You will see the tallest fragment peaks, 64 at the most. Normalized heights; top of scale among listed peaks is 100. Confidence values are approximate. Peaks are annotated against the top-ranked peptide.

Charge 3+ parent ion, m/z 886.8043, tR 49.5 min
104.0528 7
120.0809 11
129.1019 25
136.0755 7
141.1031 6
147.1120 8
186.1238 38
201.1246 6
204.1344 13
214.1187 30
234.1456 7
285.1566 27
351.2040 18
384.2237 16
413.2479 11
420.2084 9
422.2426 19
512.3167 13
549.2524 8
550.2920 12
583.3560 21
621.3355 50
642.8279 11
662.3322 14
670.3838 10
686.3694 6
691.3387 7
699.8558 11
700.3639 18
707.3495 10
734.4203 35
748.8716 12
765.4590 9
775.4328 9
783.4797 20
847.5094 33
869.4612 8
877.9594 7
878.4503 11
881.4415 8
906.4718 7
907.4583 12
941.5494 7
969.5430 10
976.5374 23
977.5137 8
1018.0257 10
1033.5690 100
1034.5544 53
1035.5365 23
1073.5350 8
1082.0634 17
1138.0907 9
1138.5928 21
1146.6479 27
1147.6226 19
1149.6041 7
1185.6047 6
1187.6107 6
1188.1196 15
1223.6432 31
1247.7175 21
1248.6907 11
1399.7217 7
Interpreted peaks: 147.1120 = y1 | 234.1456 = y2 | 420.2084 = y4 | 549.2524 = y5 | 662.3322 = y6 | 775.4328 = y7 | 906.4718 = y8 | 977.5137 = y9 | 1147.6226 = y11 | 1138.0907 = y20(2+) | 1187.6107 = y21(2+) | 214.1187 = b2 | 285.1566 = b3 | 384.2237 = b4 | 969.5430 = b9 | 699.8558 = b12(2+) | 129.1019 = y1-H2O | 686.3694 = y13-H2O(2+) | 1138.5928 = b10-NH3 | 691.3387 = b12-NH3(2+) | 186.1238 = a2 | 941.5494 = a9 | 104.0528 = imm M | 700.3639 = b12(2+) iso1 | 1188.1196 = y21(2+) iso1
Candidate: NVAVLQSTRWNEILGAMILEGESK - confident, 99%
Monoisotopic mass: 2657.3847 Da; Explained intensity: 32%; Bonds covered: 14 of 23; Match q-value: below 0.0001; Source protein: chorismate mutase (Celly_1986, F0RDP7); Protein positions: 309-332; Taxon: Cellulophaga lytica; Observed mass: 2657.391 Da

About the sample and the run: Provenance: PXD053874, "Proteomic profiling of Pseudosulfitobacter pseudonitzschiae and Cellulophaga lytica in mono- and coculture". The study's record names Cellulophaga lytica and Pseudosulfitobacter pseudonitzschiae. Sample details: material: cells from agar colonies; medium: RMAR agar (1.2% agar). Proteins were proteolysed with trypsin. The instrument in this experiment was Orbitrap Exploris 480; ions were fragmented by HCD.